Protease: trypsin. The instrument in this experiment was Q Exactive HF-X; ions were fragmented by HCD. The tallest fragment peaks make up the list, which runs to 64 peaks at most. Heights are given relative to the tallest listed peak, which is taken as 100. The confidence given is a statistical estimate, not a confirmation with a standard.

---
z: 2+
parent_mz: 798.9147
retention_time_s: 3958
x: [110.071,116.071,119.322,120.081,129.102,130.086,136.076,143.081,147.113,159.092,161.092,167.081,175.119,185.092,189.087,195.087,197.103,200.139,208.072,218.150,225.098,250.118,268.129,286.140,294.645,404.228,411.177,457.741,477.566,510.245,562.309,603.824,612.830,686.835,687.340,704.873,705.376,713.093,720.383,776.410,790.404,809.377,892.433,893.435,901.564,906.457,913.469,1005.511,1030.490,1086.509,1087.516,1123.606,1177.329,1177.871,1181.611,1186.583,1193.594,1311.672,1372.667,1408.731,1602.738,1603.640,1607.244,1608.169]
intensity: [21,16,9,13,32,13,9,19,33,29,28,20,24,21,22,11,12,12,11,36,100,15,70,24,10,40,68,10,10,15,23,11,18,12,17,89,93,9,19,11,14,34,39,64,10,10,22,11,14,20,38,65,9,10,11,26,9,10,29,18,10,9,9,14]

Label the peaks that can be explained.
147.113 y1 +K; 218.150 y2 +A; 404.228 y3 +W; 776.410 y6 +C(cam)IV; 913.469 y7 +H; 1123.606 y9 +PI; 562.309 y9++; 612.830 y10++ +T; 1408.731 y12 +PS; 704.873 y12++; 189.087 b2 +ST; 286.140 b3 +P; 1193.594 b11; 129.102 y1-H2O; 130.086 y1-NH3; 200.139 y2-H2O; 603.824 y10-H2O++; 268.129 b3-H2O; 161.092 a2; 790.404 prec-NH3++; 411.177 internal IHC(cam); 510.245 internal HC(cam)IV; 720.383 internal PIHC(cam)IV; 110.071 imm H; 159.092 imm W; 705.376 y12++ iso1

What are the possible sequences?
STPSTPIHC(cam)IVWAK
Certainty: 0.99

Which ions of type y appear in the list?
y1, y2, y3, y6, y7, y9, y10 and y12.